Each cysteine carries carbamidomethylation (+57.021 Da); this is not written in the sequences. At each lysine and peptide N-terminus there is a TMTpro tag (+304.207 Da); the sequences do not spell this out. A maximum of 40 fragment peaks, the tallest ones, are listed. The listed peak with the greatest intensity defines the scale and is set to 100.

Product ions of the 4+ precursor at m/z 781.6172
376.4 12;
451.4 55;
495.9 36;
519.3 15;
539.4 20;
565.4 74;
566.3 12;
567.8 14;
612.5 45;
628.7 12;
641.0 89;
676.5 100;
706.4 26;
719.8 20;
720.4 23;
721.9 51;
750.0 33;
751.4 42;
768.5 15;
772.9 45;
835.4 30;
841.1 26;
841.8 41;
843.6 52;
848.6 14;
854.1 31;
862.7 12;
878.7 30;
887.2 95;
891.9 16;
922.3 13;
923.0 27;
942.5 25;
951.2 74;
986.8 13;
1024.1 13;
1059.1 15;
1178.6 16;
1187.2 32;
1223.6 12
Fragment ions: y1 +K at 451.4, y2 +N at 565.4, y3 +W at 751.4, y3++ at 376.4, y6++ +PAA at 495.9, y7++ +S at 539.4, y10++ +YDS at 721.9, y12++ +NE at 843.6, y13++ +S at 887.2, y14++ +A at 922.3, y15++ +G at 951.2, y16++ +A at 986.8, b3 +QCL at 706.4, b4 +E at 835.4, b6++ +DS at 519.3, b8 +DA at 1223.6, b8++ at 612.5, b10++ +GA at 676.5, b11++ +S at 719.8, b13++ +NE at 841.8, b16++ +YDS at 1024.1, b20++ at 1187.2, y2 isotope at 566.3
Match: QCLEDSDAGASNEYDSSPAAWNK (0.99)
Theoretical neutral mass: 3122.4384 Da
Mass error: +0.4 ppm
Bond coverage: 14 of 22
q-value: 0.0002
From protein: ATP-dependent DNA helicase Q1 (RECQL, P46063)
Species: Homo sapiens
Observed mass: 3122.440 Da

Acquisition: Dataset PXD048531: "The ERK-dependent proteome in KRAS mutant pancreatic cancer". The sample material stems from Homo sapiens. The sample: material: cultured cells; health: pancreatic ductal adenocarcinoma (KRAS mutant); extract: total peptides (global proteome); multiplexed conditions: SCH772984 1 uM vs vehicle (DMSO), 1 h and 24 h; fraction: 8. Peptides were produced with trypsin as the protease. Setup: Orbitrap Fusion Lumos, CID. Expect fragment mass errors of up to 0.5 m/z.